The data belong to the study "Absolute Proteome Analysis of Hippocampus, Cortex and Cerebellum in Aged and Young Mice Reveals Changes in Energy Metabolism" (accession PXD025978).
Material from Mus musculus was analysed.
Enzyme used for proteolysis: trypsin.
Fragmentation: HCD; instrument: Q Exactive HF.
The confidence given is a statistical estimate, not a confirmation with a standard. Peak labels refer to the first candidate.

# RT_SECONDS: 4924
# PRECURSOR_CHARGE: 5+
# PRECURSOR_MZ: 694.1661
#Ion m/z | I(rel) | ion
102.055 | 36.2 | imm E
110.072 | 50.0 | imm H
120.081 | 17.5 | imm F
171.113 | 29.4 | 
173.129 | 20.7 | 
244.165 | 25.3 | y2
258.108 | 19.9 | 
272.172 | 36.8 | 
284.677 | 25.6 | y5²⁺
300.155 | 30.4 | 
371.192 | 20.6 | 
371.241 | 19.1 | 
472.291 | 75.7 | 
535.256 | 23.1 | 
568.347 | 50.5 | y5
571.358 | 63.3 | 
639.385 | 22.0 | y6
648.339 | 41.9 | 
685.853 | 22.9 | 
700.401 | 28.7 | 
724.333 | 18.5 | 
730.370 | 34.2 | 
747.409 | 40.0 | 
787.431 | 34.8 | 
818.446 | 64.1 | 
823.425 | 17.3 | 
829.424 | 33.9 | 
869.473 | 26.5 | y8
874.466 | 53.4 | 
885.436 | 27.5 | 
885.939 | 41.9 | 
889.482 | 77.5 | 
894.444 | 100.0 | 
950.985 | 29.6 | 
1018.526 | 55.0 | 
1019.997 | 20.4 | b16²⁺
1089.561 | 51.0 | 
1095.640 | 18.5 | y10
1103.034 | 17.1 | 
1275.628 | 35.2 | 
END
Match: IW(ox)HHTFYNELRVAPEEHPVLLTEAPLNPK [speculative, 10%]; alternatively IWHH(ox)TFYNELRVAPEEHPVLLTEAPLNPK [speculative, 5%]; alternatively IWH(ox)HTFYNELRVAPEEHPVLLTEAPLNPK [speculative, 5%]; alternatively IWHHTFYNELRVAP(ox)EEHPVLLTEAPLNPK [speculative, 5%]; alternatively something else [fair, 75%]
Measured neutral mass: 3465.794 Da